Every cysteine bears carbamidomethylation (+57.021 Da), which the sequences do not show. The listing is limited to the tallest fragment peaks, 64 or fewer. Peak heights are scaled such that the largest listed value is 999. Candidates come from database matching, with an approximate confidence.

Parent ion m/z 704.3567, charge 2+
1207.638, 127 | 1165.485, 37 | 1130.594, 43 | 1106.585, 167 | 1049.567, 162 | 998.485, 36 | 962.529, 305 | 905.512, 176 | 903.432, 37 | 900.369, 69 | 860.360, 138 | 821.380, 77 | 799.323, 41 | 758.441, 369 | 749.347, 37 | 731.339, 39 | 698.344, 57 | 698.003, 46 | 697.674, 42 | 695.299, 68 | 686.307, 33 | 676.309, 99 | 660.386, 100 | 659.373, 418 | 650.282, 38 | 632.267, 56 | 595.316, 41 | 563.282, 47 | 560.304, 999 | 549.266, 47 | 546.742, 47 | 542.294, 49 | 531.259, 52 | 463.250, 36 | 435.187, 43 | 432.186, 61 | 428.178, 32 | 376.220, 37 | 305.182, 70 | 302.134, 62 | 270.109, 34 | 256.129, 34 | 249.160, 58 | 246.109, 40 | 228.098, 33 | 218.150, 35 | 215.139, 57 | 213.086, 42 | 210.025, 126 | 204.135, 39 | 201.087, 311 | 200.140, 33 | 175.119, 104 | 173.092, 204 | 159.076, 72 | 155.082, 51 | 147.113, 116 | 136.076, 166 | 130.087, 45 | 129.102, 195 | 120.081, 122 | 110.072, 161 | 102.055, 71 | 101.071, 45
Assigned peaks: y1 +K at 147.113 | y2 +A at 218.150 | y3 +S at 305.182 | y4 +A at 376.220 | y5 +S at 463.250 | y6 +P at 560.304 | y7 +V at 659.373 | y8 +V at 758.441 | y9 +F at 905.512 | y10 +G at 962.529 | y11 +S at 1049.567 | y12 +G at 1106.585 | y13 +T at 1207.638 | b2 +AE at 201.087 | b3 +T at 302.134 | b7 at 650.282 | b8 +V at 749.347 | y1-H2O at 129.102 | y1-NH3 at 130.087 | y2-H2O at 200.140 | y6-H2O at 542.294 | y13-H2O 2+ at 595.316 | b5-H2O at 428.178 | b7-H2O at 632.267 | b8-H2O at 731.339 | a2 at 173.092 | int. TG at 159.076 | int. TGS-H2O at 228.098 | int. TGS at 246.109 | int. PSA at 256.129 | immonium E at 102.055 | immonium F at 120.081
ID: AETGSGFVVPSASAK
Estimated confidence: 99%
PTMs: none
Formula: C61H98N16O22
Calculated mass: 1406.7042 Da
Mass error: -3.8 ppm
Intensity explained: 68%
Organism: Homo sapiens
Observed mass: 1406.699 Da

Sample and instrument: Taxon: Homo sapiens. Recorded for this sample: material: lung tissue; clinical group: lung adenocarcinoma tumor; method: nanoLC-MS/MS, Q Exactive Plus, data-dependent, label-free. Fragment ions were generated by HCD.